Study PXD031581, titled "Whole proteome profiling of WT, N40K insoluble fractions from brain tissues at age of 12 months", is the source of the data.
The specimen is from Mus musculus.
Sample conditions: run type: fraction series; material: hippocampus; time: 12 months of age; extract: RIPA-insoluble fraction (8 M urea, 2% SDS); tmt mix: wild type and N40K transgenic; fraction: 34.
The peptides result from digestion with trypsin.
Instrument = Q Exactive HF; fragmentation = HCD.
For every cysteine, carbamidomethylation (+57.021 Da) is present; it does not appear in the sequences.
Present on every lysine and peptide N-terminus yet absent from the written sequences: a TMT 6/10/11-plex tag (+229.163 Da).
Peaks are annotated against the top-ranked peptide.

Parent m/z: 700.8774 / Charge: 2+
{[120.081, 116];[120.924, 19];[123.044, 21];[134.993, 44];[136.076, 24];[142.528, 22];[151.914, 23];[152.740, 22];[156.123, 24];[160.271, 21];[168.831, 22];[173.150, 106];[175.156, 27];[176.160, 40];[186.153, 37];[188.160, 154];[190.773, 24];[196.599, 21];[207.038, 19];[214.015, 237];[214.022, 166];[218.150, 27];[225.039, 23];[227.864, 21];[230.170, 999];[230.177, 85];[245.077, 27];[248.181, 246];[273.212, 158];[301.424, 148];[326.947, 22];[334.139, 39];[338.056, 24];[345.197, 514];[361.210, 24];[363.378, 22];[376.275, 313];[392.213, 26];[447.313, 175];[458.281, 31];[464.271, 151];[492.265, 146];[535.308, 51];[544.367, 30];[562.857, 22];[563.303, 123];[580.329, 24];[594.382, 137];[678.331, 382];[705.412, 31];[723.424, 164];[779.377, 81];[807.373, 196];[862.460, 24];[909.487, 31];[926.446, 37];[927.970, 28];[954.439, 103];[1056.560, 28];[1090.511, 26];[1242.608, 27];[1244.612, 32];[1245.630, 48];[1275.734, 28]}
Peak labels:
* 376.275 = y1 +K
* 447.313 = y2 +A
* 594.382 = y3 +F
* 723.424 = y4 +E
* 909.487 = y6 +AD
* 1056.560 = y7 +F
* 345.197 = b1 +D
* 492.265 = b2 +F
* 563.303 = b3 +A
* 678.331 = b4 +D
* 807.373 = b5 +E
* 954.439 = b6 +F
* 705.412 = y4-H2O
* 464.271 = a2
* 535.308 = a3
* 779.377 = a5
* 926.446 = a6
* 245.077 = int. DE
* 334.139 = int. FAD
* 120.081 = immonium F
* 230.170 = intact tag
Candidate: DFADEFAK
Certainty: 99%
Alternatives: none
Formula: C59[13C]8H99N11[15N]2O19 | Explained intensity: 63% | Source protein: CBY1-interacting BAR domain-containing protein 1 (Cibar1, Q8BP22) | Location: 72-79 | Species: Mus musculus | Order not shown by the fragments: none